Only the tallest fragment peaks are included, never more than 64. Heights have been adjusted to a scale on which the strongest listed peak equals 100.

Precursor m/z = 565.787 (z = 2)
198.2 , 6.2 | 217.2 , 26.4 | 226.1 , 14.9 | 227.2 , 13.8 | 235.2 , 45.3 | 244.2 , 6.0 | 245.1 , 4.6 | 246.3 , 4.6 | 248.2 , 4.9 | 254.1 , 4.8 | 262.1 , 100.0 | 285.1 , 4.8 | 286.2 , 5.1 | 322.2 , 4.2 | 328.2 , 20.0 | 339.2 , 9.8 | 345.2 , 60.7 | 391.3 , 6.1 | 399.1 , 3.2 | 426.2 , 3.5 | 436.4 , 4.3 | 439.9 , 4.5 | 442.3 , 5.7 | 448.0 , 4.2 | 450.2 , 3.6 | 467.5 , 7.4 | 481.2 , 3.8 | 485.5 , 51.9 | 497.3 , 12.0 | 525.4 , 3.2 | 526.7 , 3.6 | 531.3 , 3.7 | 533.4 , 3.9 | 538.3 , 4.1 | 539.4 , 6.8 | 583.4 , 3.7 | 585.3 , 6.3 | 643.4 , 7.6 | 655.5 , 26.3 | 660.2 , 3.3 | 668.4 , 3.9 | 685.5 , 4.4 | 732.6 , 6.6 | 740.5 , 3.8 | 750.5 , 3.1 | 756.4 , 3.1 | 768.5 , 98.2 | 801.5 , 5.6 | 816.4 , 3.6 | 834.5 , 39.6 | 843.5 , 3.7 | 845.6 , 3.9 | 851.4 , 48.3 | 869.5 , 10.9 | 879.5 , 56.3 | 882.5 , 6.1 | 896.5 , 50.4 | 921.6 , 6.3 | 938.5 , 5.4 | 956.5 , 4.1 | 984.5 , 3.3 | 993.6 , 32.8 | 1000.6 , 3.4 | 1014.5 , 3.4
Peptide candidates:
1. HPQLTYESR, probability 99%
Molecular formula: C49H75N15O16; Protein: non-specific serine/threonine protein kinase (LDBPK_351030, A0A3Q8IJ66); Taxon: Leishmania donovani; Stretches of unproven order: T5-Y6
Peak labels: b2-H2O 217.2 | b2 235.2 | y2-H2O 244.2 | y2 262.1 | y5++ 328.2 | b3-H2O 345.2 | y3 391.3 | y8++ 497.3 | y5 655.5 | b6 740.5 | y6 768.5 | b7-H2O 851.4 | b7 869.5 | y7-NH3 879.5 | y7 896.5 | b8-H2O 938.5 | b8 956.5 | y8 993.6

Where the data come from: Source organism: Leishmania donovani. The sample: strain: HU3; material: promastigote cells; time: mid-logarithmic growth phase; medium: RPMI with 10% fetal bovine serum and hemin. Enzyme: trypsin. For these measurements the instrument was LTQ Orbitrap Velos. Fragment tolerance: 0.5 m/z.